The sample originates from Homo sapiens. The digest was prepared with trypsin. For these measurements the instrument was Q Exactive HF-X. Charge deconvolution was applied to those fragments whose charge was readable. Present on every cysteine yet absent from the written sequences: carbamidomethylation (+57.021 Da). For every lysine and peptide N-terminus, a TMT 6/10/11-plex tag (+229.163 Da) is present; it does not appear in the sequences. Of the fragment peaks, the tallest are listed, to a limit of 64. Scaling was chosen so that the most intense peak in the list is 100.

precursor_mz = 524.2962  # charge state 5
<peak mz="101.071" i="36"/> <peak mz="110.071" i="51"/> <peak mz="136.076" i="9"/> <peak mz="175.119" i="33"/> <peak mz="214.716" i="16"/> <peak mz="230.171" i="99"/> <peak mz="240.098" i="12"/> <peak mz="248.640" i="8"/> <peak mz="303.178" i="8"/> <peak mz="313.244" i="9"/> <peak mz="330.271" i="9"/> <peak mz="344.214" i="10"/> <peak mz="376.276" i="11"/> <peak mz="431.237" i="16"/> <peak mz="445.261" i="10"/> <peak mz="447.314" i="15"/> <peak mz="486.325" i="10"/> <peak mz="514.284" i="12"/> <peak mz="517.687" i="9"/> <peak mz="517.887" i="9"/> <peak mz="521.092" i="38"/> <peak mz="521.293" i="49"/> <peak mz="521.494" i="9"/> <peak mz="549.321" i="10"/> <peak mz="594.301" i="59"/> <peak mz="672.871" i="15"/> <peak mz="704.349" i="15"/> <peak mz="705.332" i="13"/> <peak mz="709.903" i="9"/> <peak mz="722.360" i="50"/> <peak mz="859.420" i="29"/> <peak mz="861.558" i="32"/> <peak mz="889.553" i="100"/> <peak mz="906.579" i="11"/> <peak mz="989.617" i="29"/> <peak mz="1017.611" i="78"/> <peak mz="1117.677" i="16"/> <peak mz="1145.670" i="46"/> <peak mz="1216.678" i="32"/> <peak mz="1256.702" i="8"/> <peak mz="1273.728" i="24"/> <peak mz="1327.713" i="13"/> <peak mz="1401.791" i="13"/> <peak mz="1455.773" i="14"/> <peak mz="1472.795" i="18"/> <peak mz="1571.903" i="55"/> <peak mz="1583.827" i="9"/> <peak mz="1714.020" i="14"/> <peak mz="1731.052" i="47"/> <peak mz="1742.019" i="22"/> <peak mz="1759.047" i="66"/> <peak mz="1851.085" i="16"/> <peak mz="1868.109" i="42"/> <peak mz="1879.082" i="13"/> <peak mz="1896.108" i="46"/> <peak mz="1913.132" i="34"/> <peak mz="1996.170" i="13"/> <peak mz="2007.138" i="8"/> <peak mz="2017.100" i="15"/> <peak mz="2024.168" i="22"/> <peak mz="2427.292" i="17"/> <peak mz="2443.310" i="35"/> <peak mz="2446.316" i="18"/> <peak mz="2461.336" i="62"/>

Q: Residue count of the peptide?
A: It has 15 residues.

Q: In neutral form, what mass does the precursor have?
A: Subtract 1.00728 from the m/z and multiply the result by 5: 2616.445 Da.

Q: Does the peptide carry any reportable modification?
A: None to report.

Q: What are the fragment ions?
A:
ion	m/z
y1 +R	175.119
y2 +Q	303.178
y3 +Q	431.237
y4 +Y	594.301
y5 +Q	722.360
y6 +H	859.420
y7 +K	1216.678
y8++ +Q	672.871
y9 +Q	1472.795
b1 +N	344.214
b2 +T	445.261
b4 +SK	889.553
b5 +Q	1017.611
b6 +Q	1145.670
b7 +Q	1273.728
b8 +Q	1401.791
b9 +K	1759.047
b10 +H	1896.108
b11 +Q	2024.168
y5-NH3	705.332
y8-NH3	1327.713
y9-NH3	1455.773
y10-NH3	1583.827
b3-H2O	514.284
b7-NH3	1256.702
b9-NH3	1742.019
b10-NH3	1879.082
b11-NH3	2007.138
a4	861.558
a5	989.617
a6	1117.677
a9	1731.052
a10	1868.109
a11	1996.170
internal-KQ	486.325
imm. Q	101.071
imm. H	110.071
imm. Y	136.076
cleaved tag	230.171

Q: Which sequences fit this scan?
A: {"NTSKQQQQKHQYQQR": 0.99}